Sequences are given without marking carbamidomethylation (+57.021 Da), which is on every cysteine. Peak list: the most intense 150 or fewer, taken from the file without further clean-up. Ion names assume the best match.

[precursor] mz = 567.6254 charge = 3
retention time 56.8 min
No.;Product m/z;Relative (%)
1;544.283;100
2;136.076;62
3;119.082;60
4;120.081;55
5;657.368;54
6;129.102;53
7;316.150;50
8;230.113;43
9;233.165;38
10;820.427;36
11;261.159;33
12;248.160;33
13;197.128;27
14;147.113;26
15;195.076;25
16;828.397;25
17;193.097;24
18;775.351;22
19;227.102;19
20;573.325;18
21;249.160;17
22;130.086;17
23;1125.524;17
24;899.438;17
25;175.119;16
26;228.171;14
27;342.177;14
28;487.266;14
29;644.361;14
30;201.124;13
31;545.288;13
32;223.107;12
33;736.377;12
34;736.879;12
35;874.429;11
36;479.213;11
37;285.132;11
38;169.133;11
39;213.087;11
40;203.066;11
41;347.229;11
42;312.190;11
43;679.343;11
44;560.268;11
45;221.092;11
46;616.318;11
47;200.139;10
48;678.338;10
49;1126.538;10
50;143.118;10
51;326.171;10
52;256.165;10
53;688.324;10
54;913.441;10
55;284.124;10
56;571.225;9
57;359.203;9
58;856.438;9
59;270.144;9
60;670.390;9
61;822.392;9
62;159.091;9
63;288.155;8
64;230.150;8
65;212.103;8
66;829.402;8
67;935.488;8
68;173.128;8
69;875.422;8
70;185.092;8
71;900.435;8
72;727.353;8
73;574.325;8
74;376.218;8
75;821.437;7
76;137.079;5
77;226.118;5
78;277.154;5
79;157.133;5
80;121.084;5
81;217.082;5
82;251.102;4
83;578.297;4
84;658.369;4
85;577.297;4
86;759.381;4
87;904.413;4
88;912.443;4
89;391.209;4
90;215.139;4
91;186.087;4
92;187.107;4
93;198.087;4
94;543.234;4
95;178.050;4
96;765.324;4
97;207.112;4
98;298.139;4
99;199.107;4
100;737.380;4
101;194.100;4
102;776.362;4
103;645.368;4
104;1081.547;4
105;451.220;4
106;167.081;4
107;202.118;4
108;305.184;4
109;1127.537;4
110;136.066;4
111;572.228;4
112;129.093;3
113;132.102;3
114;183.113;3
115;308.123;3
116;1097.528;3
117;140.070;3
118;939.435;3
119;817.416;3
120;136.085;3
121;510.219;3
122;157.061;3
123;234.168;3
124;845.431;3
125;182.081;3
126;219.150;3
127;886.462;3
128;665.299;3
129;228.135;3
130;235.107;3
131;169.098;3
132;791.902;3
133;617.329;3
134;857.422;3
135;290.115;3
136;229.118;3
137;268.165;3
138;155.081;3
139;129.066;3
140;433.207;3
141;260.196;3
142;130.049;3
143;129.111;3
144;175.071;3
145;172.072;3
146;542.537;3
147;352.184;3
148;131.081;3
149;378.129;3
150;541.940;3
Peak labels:
120.081: immonium F
121.084: immonium F isotope
129.102: y1-18
130.086: y1-17
147.113: y1
202.118: a2
212.103: b2-18
213.087: b2-17
226.118: int(PGA)
230.113: b2
230.150: y2-18
248.160: y2
284.124: int(APD)
298.139: int(APE)
326.171: int(PEV)
347.229: y3
391.209: int(FSR)
510.219: int(PDAPE)
573.325: y5
574.325: y5 isotope
644.361: y6
645.368: y6 isotope
727.353: b14^2+
736.377: y14^2+
736.879: y14^2+ isotope
737.380: y14^2+ 2nd isotope
759.381: y7
791.902: y15-17^2+
828.397: b8-17
829.402: b8-17 isotope
845.431: b8
856.438: y8
1081.547: y11
Hits:
1. TQFSRPGAPDAPEVTK (prob. 0.99)
PTMs: none | Monoisotopic mass: 1699.8529 Da | Precursor error: +0.8 ppm | Share of listed intensity explained: 27% | Cleavages seen: 9 of 15 | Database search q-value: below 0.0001 | From protein: Titin isoform X1 (ttn.1, A0AC58GHJ4) | Protein positions: 12671-12686 | Organism: Danio rerio | Precursor neutral mass: 1699.854 Da | Residues the ladder does not order: T1-Q2, F3-R5, P6-A8, P12-E13

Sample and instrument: Derived from Danio rerio. Proteins were subjected to digestion with trypsin. Instrument used: Q Exactive.